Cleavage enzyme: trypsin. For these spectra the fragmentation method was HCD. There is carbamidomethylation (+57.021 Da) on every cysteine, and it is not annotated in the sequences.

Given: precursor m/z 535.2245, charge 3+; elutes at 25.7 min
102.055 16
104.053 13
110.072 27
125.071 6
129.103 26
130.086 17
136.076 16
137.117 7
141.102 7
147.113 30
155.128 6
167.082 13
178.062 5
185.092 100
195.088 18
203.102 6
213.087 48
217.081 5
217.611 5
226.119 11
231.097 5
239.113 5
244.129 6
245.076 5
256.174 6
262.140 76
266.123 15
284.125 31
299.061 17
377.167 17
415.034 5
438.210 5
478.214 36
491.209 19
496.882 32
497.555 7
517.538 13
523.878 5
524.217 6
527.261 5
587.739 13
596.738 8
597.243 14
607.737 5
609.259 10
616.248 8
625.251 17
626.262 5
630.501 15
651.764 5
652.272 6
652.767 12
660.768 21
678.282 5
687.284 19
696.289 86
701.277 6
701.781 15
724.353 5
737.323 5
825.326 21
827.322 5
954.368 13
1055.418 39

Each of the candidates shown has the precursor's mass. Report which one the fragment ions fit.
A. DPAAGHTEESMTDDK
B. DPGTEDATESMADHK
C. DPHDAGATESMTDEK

A. How many b and y ions does each candidate match? 14 for A, 3 for B and 4 for C.

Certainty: 0.99
Fragment assignments: 102.06: immonium E | 104.05: immonium M | 110.07: immonium H | 129.10: y1-H2O | 130.09: y1-NH3 | 147.11: y1 | 185.09: a2 | 195.09: int. GH | 213.09: b2 | 217.08: int. ES | 231.10: y4-NH3++ | 239.11: int. HT | 244.13: y2-H2O | 262.14: y2 | 266.12: b6-H2O++ | 284.13: b3 | 377.17: y3 | 478.21: y4 | 496.88: y14+++ | 587.74: y10-H2O++ | 596.74: y10++ | 609.26: y5 | 616.25: y11-H2O++ | 625.25: y11++ | 651.76: y12-H2O++ | 652.27: y12-NH3++ | 660.77: y12++ | 678.28: y6-H2O | 687.28: y13-H2O++ | 696.29: y6 | 825.33: y7 | 954.37: y8 | 1055.42: y9